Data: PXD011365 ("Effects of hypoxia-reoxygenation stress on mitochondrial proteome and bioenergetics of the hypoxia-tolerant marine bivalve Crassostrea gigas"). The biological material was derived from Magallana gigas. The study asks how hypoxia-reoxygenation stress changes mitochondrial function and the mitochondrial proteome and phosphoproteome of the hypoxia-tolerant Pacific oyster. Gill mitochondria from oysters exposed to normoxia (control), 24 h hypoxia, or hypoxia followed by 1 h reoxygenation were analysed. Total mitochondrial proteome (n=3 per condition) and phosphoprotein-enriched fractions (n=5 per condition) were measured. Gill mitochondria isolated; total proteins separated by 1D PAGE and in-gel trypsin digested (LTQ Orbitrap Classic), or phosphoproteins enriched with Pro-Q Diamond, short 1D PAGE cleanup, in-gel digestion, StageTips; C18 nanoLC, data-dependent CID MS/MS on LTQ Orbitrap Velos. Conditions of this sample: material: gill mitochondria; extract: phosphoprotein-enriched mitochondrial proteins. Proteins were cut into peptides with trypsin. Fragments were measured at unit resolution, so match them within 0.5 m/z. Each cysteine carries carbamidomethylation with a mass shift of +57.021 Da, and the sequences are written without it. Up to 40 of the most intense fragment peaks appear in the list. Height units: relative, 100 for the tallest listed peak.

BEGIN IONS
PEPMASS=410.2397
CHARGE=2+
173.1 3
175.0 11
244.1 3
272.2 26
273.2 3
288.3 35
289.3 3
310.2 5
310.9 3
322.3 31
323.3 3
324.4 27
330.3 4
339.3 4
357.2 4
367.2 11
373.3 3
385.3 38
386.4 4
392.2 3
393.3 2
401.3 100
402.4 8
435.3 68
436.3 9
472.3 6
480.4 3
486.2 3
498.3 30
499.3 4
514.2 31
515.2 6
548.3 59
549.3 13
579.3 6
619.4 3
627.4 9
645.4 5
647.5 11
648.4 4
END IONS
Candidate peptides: {"GDVLIFR": "more likely than not, 75%", "ISSFLPR": "less likely, 15%"}
Interpreted peaks (first sequence): 173.1 = b2; 175.0 = y1; 244.1 = a3; 272.2 = b3; 322.3 = y2; 324.4 = y5²⁺; 357.2 = a4; 367.2 = b4-H2O; 385.3 = b4; 386.4 = b4 13C; 401.3 = prec-H2O²⁺; 435.3 = y3; 436.3 = y3 13C; 480.4 = b5-H2O; 498.3 = b5; 499.3 = b5 13C; 548.3 = y4; 549.3 = y4 13C; 627.4 = b6-H2O; 645.4 = b6; 647.5 = y5; 648.4 = y5 13C